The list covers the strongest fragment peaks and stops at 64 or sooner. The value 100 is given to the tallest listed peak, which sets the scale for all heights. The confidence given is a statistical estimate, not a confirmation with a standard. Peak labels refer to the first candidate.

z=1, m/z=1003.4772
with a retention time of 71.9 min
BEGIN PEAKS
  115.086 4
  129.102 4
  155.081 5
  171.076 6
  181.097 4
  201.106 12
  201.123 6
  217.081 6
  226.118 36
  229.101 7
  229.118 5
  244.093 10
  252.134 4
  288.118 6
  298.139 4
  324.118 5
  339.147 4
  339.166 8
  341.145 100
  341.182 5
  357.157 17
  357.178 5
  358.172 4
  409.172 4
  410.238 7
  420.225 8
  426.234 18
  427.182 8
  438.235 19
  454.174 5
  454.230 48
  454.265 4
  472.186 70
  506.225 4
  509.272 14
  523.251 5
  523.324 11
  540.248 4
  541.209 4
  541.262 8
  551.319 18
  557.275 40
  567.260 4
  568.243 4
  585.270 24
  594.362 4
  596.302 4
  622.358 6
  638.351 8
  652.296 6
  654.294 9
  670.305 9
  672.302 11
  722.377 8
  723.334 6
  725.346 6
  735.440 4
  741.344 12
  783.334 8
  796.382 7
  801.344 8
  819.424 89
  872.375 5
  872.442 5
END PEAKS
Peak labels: a2 (201.106); b2 (229.101); SEA internal (288.118); PQD internal (341.145); b3 (357.157); QDL internal (357.178); b4-18 (454.174); PQDL internal (454.230); b4 (472.186); PQDLS internal (541.262); a5 (557.275); b5-18 (567.260); b5-17 (568.243); b5 (585.270); b6-18 (654.294); PQDLSE internal (670.305); b6 (672.302); b7-18 (783.334); b7 (801.344); b8 (872.375); y8 (872.442)
Match: MPQDLSEAL
Probability correct: 99%
Elemental formula: C42H70N10O16S; Calculated mass: 1002.4692 Da; Bond coverage: 8 of 8; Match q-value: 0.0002; Protein's organism: Homo sapiens; Observed mass: 1002.470 Da

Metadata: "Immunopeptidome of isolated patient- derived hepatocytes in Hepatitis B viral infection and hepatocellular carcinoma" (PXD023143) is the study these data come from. The sample was prepared from Homo sapiens. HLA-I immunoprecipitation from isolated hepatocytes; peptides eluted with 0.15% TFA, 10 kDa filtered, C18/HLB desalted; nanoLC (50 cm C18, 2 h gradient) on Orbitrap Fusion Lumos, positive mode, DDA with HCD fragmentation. Experimental condition: extract: HLA-I bound peptides (immunoprecipitation). Digestion enzyme: none used. The instrument was Orbitrap Fusion Lumos, and the fragmentation method was HCD.